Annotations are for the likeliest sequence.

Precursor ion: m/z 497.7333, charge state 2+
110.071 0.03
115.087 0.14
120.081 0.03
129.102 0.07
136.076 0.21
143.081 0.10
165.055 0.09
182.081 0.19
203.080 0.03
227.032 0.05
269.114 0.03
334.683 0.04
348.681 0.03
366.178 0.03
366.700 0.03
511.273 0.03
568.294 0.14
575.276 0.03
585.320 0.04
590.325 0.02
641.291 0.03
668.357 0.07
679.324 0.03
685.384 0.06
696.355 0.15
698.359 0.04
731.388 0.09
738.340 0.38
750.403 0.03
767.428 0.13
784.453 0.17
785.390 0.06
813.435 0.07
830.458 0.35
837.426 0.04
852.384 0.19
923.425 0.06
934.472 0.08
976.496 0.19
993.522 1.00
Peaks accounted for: 738.34 [y6] | 136.08 [imm(Y)] | 852.38 [y7] | 182.08 [y1] | 115.09 [a2] | 143.08 [b2] | 923.43 [y8] | 641.29 [y5] | 269.11 [y2]
Peptide: AANPRESSY 0.99
Mods: none | Calculated mass: 993.4516 Da | Matched intensity: 29% | Backbone bonds with an ion: 6 of 8 | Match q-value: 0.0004 | Protein match: Legumain (LGMN, Q99538) | Protein positions: 209-217 | Organism: Homo sapiens | Measured neutral mass: 993.452 Da | Stretches of unproven order: R5-S7

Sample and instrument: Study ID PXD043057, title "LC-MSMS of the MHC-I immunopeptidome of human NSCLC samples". Sample species: Homo sapiens. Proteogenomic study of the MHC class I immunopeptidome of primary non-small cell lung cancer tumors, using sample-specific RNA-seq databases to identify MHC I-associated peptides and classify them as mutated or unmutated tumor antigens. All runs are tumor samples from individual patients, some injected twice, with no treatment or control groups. Conditions of this sample: material: lung tumor tissue; clinical group: non-small cell lung carcinoma; extract: MHC class I immunoprecipitation (W6/32), eluted peptides. No enzymatic digestion preceded the measurement of these peptides. Instrument | orbitrap.